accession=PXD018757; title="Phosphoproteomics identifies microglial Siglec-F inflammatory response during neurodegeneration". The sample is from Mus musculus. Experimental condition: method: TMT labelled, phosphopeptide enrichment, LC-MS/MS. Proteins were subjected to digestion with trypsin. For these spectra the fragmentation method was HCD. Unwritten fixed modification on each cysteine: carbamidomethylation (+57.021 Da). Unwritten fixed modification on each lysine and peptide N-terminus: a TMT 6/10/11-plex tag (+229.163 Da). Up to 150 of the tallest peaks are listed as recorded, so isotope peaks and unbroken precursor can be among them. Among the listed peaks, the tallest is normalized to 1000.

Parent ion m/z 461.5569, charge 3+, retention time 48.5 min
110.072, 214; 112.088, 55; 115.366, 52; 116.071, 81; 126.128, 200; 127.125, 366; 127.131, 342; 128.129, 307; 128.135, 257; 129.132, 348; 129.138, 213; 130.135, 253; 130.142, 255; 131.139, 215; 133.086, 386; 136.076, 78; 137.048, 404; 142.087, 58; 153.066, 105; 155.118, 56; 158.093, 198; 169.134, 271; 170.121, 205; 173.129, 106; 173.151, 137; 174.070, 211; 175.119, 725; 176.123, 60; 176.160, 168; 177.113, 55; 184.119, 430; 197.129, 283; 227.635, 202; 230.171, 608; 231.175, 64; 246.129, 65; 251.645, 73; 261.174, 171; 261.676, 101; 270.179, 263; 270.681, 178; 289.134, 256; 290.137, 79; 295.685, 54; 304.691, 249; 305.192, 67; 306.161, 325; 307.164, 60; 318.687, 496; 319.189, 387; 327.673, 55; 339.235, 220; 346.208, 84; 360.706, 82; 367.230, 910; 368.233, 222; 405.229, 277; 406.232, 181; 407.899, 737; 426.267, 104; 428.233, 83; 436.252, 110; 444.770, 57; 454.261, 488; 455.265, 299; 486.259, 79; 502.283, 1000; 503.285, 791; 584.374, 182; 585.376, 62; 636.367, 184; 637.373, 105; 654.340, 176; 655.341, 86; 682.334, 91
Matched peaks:
- 175.119: y(1)
- 306.161: y(2)
- 405.229: y(3)
- 502.283: y(4)
- 251.645: y(4)++
- 367.230: b(1)
- 184.119: b(1)++
- 454.261: b(2)
- 227.635: b(2)++
- 158.093: y(1)-NH3
- 289.134: y(2)-NH3
- 436.252: b(2)-H2O
- 636.367: b(4)-H3PO4
- 318.687: b(4)-H3PO4++
- 339.235: a(1)
- 426.267: a(2)
- 169.134: int(PV-CO)
- 197.129: int(PV)
- 110.072: imm. H
- 112.088: imm. R-NH3
- 230.171: cleaved tag
- 126.128: reporter ion
- 127.125: reporter ion
- 127.131: reporter ion
- 128.129: reporter ion
- 128.135: reporter ion
- 129.132: reporter ion
- 129.138: reporter ion
- 130.135: reporter ion
- 130.142: reporter ion
- 131.139: reporter ion
- 176.123: y(1) isotope
- 231.175: cleaved tag isotope
- 290.137: y(2)-NH3 isotope
- 307.164: y(2) isotope
- 319.189: b(4)-H3PO4++ isotope
- 368.233: b(1) isotope
- 455.265: b(2) isotope
- 637.373: b(4)-H3PO4 isotope
ID: HSIS[+79.9663]M[+15.9949]PVMR 99%
PTMs: phosphorylation on S4 and oxidation on M5 | Calculated mass: 1381.6450 Da | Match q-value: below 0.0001 | Protein match: Tumor protein D54 (Tpd52l2, Q9CYZ2) | Taxon: Mus musculus | Precursor neutral mass: 1381.649 Da